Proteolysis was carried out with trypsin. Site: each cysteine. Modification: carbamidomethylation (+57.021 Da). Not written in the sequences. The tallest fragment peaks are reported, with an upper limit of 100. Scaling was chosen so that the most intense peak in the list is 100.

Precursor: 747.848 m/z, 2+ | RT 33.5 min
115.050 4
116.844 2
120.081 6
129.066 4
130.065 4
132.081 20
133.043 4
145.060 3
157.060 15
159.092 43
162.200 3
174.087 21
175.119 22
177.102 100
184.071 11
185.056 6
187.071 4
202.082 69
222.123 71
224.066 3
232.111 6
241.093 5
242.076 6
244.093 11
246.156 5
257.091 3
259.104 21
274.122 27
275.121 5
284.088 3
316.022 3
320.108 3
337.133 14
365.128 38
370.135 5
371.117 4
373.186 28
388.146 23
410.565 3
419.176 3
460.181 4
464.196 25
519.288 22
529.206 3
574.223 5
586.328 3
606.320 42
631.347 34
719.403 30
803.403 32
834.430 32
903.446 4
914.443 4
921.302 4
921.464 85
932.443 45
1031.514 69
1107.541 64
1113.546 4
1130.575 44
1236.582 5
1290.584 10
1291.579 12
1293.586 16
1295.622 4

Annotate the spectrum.
y1	175.119
y2	246.156
y5	519.288
y6	606.320
y7	719.403
y8	834.430
y9	921.464
y10	1107.541
y11	1236.582
b2	202.082
b3	259.104
b4	388.146
b5	574.223
y9-H2O	903.446
b2-H2O	184.071
b2-NH3	185.056
b3-H2O	241.093
b3-NH3	242.076
b4-H2O	370.135
b4-NH3	371.117
a2	174.087
internal SG	145.060
internal GE	187.071
internal SGEW	460.181
imm. W	159.092

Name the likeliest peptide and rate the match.
1) NSGEWSDLSSSVAR [99%]

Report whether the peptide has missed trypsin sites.
Missed sites: 0.